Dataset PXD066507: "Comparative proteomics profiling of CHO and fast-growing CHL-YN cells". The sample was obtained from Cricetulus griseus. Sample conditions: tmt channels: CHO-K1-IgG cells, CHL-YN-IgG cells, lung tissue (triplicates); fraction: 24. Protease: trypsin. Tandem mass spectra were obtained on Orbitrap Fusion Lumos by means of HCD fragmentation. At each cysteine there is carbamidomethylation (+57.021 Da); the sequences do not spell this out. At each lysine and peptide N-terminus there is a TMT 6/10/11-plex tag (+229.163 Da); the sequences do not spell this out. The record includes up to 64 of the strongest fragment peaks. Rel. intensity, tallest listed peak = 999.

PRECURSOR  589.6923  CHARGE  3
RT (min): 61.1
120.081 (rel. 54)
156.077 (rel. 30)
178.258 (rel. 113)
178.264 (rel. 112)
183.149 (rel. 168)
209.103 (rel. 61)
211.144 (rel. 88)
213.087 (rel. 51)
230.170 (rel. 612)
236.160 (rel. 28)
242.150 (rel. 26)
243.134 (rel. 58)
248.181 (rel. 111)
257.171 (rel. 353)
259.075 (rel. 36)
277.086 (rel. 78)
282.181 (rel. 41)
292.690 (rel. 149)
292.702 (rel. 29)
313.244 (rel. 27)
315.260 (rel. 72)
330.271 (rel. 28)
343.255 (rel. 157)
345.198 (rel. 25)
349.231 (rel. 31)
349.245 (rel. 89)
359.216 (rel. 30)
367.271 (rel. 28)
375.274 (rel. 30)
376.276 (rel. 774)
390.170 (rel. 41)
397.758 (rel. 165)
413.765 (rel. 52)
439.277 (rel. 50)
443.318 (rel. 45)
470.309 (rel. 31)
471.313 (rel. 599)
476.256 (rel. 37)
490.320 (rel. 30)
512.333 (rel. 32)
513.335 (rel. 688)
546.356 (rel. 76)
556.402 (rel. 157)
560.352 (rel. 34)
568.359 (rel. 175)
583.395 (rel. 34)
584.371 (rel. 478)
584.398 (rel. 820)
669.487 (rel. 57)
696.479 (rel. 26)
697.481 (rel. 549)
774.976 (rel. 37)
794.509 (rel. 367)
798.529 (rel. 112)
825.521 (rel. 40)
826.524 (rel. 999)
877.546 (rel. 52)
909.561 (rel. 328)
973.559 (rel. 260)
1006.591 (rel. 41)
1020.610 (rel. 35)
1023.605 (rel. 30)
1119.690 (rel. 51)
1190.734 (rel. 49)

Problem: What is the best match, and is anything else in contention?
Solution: {"LQILEM[+15.9949]PLAHK": "firm"}

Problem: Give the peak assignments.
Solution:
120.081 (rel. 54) [n/a]
156.077 (rel. 30) [n/a]
178.258 (rel. 113) [n/a]
178.264 (rel. 112) [n/a]
183.149 (rel. 168) [internal PL-CO]
209.103 (rel. 61) [internal AH]
211.144 (rel. 88) [internal PL]
213.087 (rel. 51) [n/a]
230.170 (rel. 612) [intact tag]
236.160 (rel. 28) [n/a]
242.150 (rel. 26) [internal QI]
243.134 (rel. 58) [internal LE]
248.181 (rel. 111) [n/a]
257.171 (rel. 353) [y2^2]
259.075 (rel. 36) [internal EM[+15.9949]-H2O]
277.086 (rel. 78) [internal EM[+15.9949]]
282.181 (rel. 41) [internal PLA]
292.690 (rel. 149) [y3^2]
292.702 (rel. 29) [n/a]
313.244 (rel. 27) [n/a]
315.260 (rel. 72) [a1]
330.271 (rel. 28) [n/a]
343.255 (rel. 157) [b1]
345.198 (rel. 25) [n/a]
349.231 (rel. 31) [y4^2]
349.245 (rel. 89) [n/a]
359.216 (rel. 30) [n/a]
367.271 (rel. 28) [n/a]
375.274 (rel. 30) [n/a]
376.276 (rel. 774) [y1]
390.170 (rel. 41) [internal LEM[+15.9949]]
397.758 (rel. 165) [y5^2]
413.765 (rel. 52) [n/a]
439.277 (rel. 50) [n/a]
443.318 (rel. 45) [a2]
470.309 (rel. 31) [n/a]
471.313 (rel. 599) [b2]
476.256 (rel. 37) [n/a]
490.320 (rel. 30) [n/a]
512.333 (rel. 32) [n/a]
513.335 (rel. 688) [y2]
546.356 (rel. 76) [n/a]
556.402 (rel. 157) [a3]
560.352 (rel. 34) [n/a]
568.359 (rel. 175) [prec-CH4SO^3]
583.395 (rel. 34) [n/a]
584.371 (rel. 478) [y3]
584.398 (rel. 820) [b3]
669.487 (rel. 57) [a4]
696.479 (rel. 26) [n/a]
697.481 (rel. 549) [b4]
774.976 (rel. 37) [n/a]
794.509 (rel. 367) [y5]
798.529 (rel. 112) [a5]
825.521 (rel. 40) [n/a]
826.524 (rel. 999) [b5]
877.546 (rel. 52) [y6-CH4SO]
909.561 (rel. 328) [b6-CH4SO]
973.559 (rel. 260) [b6]
1006.591 (rel. 41) [y7-CH4SO]
1020.610 (rel. 35) [n/a]
1023.605 (rel. 30) [n/a]
1119.690 (rel. 51) [b8-CH4SO]
1190.734 (rel. 49) [b9-CH4SO]

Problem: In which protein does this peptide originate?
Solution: Serpin H1 (Serpinh1, Q9Z1W7), residues 252 to 262; it is shared, with other genes numbering 2.

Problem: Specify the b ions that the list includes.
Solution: b1, b2, b3, b4, b5 and b6.